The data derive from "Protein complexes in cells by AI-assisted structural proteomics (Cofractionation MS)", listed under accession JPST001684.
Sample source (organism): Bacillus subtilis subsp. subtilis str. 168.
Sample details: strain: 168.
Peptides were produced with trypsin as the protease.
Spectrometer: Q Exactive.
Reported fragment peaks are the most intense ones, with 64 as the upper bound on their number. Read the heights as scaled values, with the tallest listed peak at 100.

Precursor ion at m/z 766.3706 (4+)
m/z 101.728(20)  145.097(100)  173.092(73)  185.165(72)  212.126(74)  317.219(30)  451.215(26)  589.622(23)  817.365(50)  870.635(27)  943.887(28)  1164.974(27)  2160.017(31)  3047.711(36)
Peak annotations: 317.219 y3 +LGK; 817.365 b7; 185.165 a2
Interpretation: VLDEM[Oxidation]NVPDNATTVTVTNKEEHEYLGK (60%); or other (40%)